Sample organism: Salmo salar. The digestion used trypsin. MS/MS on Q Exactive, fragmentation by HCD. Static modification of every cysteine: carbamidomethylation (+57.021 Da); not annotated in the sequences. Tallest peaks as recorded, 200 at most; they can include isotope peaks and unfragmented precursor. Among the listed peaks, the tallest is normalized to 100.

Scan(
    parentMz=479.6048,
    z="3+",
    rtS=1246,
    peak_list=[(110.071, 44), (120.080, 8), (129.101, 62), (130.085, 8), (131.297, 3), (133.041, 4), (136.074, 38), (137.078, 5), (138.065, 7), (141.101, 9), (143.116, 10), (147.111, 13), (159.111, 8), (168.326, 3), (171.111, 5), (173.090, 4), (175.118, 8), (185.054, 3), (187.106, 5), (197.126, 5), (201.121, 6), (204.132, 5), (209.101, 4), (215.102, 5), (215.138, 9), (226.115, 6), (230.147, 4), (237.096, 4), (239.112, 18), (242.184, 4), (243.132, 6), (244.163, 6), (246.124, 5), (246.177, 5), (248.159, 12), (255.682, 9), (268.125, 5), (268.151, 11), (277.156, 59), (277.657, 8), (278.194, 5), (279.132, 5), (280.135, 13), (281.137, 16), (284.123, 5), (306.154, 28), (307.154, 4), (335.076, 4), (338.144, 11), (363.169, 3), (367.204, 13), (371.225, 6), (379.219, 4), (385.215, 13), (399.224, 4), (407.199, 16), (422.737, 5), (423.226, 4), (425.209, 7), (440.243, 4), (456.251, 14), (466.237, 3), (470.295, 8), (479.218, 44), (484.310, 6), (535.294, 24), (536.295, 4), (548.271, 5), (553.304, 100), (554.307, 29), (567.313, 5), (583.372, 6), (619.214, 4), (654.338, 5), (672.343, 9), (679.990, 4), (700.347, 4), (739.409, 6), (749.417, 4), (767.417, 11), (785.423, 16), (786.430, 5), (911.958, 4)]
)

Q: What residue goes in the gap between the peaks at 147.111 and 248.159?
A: The gap amounts to 101.048; the matching residue is threonine (T) at residue mass 101.048.

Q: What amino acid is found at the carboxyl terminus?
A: Lysine (K)

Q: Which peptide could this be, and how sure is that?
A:
1. IKELVDSVPAHTK, probable

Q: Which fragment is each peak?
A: 110.07 immonium H, 129.10 y_1-H2O, 130.09 y_1-NH3, 147.11 y_1, 159.11 int SV-CO, 187.11 int SV, 197.13 int VP, 209.10 int AH, 215.10 int VD, 215.14 int EL-CO, 230.15 y_2-H2O, 239.11 int HT, 242.18 b_2, 243.13 int EL, 248.16 y_2, 268.15 y_5-H2O++, 277.16 y_5++, 277.66 y_5++ 13C, 306.15 int PAH, 307.15 int PAH 13C, 367.20 y_3-H2O, 371.23 b_3, 385.22 y_3, 407.20 int PAHT, 456.25 y_4, 470.30 int KELV, 484.31 b_4, 535.29 y_5-H2O, 536.30 y_5-H2O 13C, 553.30 y_5, 554.31 y_5 13C, 583.37 b_5, 739.41 y_7, 767.42 b_7-H2O

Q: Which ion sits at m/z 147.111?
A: Identity of m/z 147.111: y_1 - the last residue (K), charge 1+.

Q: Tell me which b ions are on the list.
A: b2, b3, b4 and b5.